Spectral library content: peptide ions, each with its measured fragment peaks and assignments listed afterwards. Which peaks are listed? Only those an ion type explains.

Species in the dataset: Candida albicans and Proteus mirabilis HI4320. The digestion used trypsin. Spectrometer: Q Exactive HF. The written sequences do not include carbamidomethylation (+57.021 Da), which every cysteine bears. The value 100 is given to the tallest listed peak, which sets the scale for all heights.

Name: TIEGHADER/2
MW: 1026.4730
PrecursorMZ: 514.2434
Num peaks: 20
158.093 5 y1-NH3+
167.093 4 int. GH-CO
175.119 23 y1+
187.144 100 a2+
195.088 8 int. GH
215.140 10 b2+
286.153 3 y2-H2O+
287.132 3 y2-NH3+
296.146 9 b6-H2O++
304.162 51 y2+
306.119 5 int. EGH-H2O
314.149 3 y5++
324.130 9 int. EGH
381.153 3 int. GHAD
419.189 3 y3+
490.227 12 y4+
627.281 4 y5+
684.305 20 y6+
795.334 5 y7-H2O+
813.349 24 y7+
Estimated probability: 0.99

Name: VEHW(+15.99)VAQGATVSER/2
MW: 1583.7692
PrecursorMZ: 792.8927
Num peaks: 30
158.093 7 y1-NH3+
175.119 39 y1+
201.123 11 a2+
249.097 10 int. EH-H2O
267.109 21 int. EH
274.155 15 int. W(+15.99)V-CO
302.149 10 int. W(+15.99)V
312.146 15 int. HW(+15.99)-CO
340.141 38 int. HW(+15.99)
348.166 22 b3-H2O+
366.178 100 b3+
374.167 8 y3-NH3+
391.193 13 y3+
439.208 10 int. HW(+15.99)V
451.173 7 int. EHW(+15.99)-H2O
469.181 7 int. EHW(+15.99)
540.257 15 a4+
550.240 9 b4-H2O+
568.251 33 b4+
662.342 7 y6+
667.311 7 b5+
702.341 5 y7-NH3+
719.362 34 y7+
830.392 11 y8-NH3+
847.422 18 y8+
918.465 78 y9+
1017.533 75 y10+
1201.579 6 y11-H2O+
1202.573 8 y11-NH3+
1219.594 33 y11+
Estimated probability: 0.90